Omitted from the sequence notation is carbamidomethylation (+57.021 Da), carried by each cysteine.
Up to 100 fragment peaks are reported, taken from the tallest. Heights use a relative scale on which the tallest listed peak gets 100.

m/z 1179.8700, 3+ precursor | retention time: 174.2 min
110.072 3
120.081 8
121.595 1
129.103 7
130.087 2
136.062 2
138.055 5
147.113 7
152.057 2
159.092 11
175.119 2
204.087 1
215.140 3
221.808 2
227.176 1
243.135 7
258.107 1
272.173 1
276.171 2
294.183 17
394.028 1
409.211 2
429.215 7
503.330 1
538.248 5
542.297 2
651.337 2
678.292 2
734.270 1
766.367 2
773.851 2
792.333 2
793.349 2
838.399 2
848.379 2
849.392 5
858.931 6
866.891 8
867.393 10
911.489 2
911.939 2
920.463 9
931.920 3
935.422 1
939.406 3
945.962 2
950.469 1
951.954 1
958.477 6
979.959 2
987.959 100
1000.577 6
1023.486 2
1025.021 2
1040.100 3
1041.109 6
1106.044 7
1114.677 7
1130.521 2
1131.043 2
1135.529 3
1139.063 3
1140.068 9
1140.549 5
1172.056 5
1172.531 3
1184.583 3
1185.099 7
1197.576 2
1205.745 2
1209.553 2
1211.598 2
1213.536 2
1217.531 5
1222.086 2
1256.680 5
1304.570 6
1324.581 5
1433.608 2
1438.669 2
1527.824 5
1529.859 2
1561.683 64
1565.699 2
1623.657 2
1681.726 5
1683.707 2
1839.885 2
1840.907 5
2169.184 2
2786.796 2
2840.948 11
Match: EDKETM(ox)EKAVEEKIEWLESHQDADIEDFK 0.90
Modifications: oxidation on M6 | Molecular formula: C152H233N37O58S | Matched intensity: 44% | Bonds covered: 12 of 28 | Protein match: Endoplasmic reticulum chaperone BiP (HSPA5, P11021) | Location: 589-617 | Stretches of unproven order: E1-K13, I14-E15, H20-A23
Annotation: 987.959 -> y16(2+); 294.183 -> y2; 159.092 -> W immonium; 867.393 -> y14(2+) 13C; 120.081 -> F immonium; 866.891 -> y14(2+); 129.103 -> y1-H2O; 147.113 -> y1; 429.215 -> int(IEW); 1304.570 -> y11; 1217.531 -> y10; 1172.056 -> y19-H2O(2+); 538.248 -> y4; 110.072 -> H immonium; 1172.531 -> y19-NH3(2+); 651.337 -> y5; 773.851 -> y13(2+); 409.211 -> y3; 1433.608 -> y12; 130.087 -> y1-NH3; 276.171 -> y2-H2O; 542.297 -> int(IEWL); 1222.086 -> y20-NH3(2+); 766.367 -> y6

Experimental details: Organism: Homo sapiens. The sample: material: cells; extract: HLA class I bound peptides (immunoprecipitation); fraction: SCX fraction 2. Precursor fragmentation: HCD.